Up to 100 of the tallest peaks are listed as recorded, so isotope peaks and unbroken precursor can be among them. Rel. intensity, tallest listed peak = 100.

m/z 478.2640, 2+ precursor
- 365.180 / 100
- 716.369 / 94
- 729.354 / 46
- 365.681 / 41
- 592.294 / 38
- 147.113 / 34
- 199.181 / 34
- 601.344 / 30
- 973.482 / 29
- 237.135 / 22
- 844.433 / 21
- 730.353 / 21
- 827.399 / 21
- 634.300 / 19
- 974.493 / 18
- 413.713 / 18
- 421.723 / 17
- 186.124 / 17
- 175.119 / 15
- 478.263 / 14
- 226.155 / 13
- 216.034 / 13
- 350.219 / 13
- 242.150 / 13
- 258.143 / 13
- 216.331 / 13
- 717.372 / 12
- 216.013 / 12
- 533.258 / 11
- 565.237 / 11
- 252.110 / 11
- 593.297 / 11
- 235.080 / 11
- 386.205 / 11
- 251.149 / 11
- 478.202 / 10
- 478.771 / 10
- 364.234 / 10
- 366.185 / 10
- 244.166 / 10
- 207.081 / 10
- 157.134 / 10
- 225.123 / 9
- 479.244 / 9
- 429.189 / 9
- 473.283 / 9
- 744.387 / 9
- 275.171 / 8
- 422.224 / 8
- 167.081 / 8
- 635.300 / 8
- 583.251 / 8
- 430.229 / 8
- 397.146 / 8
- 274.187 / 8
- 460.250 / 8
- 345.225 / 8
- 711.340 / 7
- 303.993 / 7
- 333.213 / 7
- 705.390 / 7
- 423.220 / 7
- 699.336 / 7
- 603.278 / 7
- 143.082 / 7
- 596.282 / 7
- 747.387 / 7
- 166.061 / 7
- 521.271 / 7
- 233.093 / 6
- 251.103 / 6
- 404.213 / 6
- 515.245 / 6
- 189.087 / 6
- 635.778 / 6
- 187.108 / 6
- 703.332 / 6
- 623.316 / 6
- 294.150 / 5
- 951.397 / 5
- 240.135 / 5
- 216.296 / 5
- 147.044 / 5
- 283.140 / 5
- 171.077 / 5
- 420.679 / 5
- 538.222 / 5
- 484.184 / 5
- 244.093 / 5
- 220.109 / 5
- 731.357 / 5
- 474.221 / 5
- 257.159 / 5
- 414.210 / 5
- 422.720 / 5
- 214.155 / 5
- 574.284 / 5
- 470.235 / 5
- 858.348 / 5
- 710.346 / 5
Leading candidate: IIHGSDSVK - 0.99
Calculated mass: 954.5134 Da
Error: +0.0 ppm
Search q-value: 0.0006
Source protein: Nucleoside diphosphate kinase B (NME2, Q3T0Q4)
Protein positions: 116-124
Organism: Bos taurus
Measured neutral mass: 954.513 Da
Specificity: one end was not made by the enzyme
Order not fixed by the main ion series: G4-D6
Fragment assignments:
147.11,y1
199.18,a2
333.21,y3
364.23,b3
365.18,y7^2
365.68,y7^2 iso1
366.19,y7^2 iso2
397.15,internal HGSD
421.72,y8^2
422.22,y8^2 iso1
430.23,y4-18
478.26,parent^2
574.28,y6-18
592.29,y6
593.30,y6 iso1
623.32,b6
710.35,b7
711.34,y7-18
729.35,y7
730.35,y7 iso1
731.36,y7 iso2

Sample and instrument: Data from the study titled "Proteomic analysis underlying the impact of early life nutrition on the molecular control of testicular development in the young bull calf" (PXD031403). This sample is of Bos taurus origin. Sample details: material: testes parenchyma. The protease used was trypsin. Which instrument and fragmentation? Q Exactive and HCD.